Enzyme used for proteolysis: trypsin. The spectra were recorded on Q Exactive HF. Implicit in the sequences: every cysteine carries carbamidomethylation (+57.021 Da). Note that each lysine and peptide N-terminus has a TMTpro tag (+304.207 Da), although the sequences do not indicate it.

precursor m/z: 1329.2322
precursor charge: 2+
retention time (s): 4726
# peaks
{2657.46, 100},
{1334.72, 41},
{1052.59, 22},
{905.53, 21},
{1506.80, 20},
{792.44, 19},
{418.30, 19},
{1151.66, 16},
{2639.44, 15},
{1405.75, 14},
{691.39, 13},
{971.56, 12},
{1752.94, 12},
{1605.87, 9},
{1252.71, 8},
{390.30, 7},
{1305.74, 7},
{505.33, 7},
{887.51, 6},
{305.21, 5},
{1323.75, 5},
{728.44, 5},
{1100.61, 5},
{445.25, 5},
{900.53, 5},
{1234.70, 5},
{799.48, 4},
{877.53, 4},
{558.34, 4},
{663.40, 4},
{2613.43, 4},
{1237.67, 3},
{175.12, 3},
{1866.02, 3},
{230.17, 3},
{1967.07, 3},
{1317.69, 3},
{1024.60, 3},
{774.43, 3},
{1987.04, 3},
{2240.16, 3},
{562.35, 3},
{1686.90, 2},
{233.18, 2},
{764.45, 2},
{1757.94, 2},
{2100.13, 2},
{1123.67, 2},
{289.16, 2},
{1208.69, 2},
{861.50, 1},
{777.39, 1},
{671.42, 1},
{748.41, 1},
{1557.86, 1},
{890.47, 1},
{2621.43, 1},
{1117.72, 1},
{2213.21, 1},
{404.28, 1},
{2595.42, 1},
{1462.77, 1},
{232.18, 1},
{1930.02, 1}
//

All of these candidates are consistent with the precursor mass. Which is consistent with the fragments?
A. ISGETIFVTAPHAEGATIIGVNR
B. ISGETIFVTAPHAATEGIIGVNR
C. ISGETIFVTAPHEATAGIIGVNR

Chosen: C (ISGETIFVTAPHEATAGIIGVNR).

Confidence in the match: 99%
Peak assignments: 175.12: y1, 289.16: y2, 445.25: y4, 558.34: y5, 671.42: y6, 728.44: y7, 799.48: y8, 900.53: y9, 971.56: y10, 1100.61: y11, 1237.67: y12, 1334.72: y13, 1405.75: y14, 1506.80: y15, 1605.87: y16, 1752.94: y17, 1866.02: y18, 1967.07: y19, 2240.16: y22, 418.30: b1, 505.33: b2, 562.35: b3, 691.39: b4, 792.44: b5, 905.53: b6, 1052.59: b7, 1151.66: b8, 1252.71: b9, 1323.75: b10, 1557.86: b12, 1686.90: b13, 1757.94: b14, 1930.02: b16, 1987.04: b17, 2100.13: b18, 2213.21: b19, 1317.69: y13-17, 774.43: b5-18, 887.51: b6-18, 1234.70: b9-18, 1305.74: b10-18, 390.30: a1, 663.40: a4, 764.45: a5, 877.53: a6, 1024.60: a7, 1123.67: a8, 2657.46: prec, 305.21: intact tag